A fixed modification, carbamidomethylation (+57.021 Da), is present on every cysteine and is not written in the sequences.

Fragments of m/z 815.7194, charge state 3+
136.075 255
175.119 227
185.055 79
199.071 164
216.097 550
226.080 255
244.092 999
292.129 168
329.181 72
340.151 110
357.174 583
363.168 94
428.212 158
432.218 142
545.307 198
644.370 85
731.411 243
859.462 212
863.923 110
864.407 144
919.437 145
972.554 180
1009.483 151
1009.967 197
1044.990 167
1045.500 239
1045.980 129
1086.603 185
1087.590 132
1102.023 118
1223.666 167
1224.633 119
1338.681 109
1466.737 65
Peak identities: 175.119: y1 | 432.218: y3 | 545.307: y4 | 644.370: y5 | 731.411: y6 | 859.462: y7 | 972.554: y8 | 1086.603: y9 | 1223.666: y10 | 1338.681: y11 | 1466.737: y12 | 863.923: y14 2+ | 1009.483: y16 2+ | 1044.990: y17 2+ | 244.092: b2 | 357.174: b3 | 428.212: b4 | 919.437: y15-NH3 2+ | 226.080: b2-H2O | 340.151: b3-NH3 | 216.097: a2 | 329.181: a3 | 292.129: int YQ | 363.168: int AYQ | 136.075: imm. Y | 1045.500: y17 2+ M+1
Call: NELAYQMEQDHNLQSVLQER
Certainty: very high, 99%
Modifications: none
Chemical formula: C102H161N31O37S
Calculated mass: 2444.1390 Da
Precursor mass error: -1.1 ppm
Intensity explained: 84%
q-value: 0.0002
Source protein: ATP-dependent RNA helicase A (Dhx9, A0A8I6ABZ7)
Position in protein: 369-388
Order not fixed by the main ion series: N1-E2, Y5-Q6, M7-E8, Q18-E19

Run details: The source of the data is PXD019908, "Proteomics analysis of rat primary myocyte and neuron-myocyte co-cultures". The sample was sourced from Rattus norvegicus. Conditions of this sample: material: neonatal cardiomyocyte and sympathetic neuron co-culture cells; treatment: co-culture with sympathetic stellate neurons. The peptides come from proteins digested with trypsin. Acquisition instrument: Q Exactive.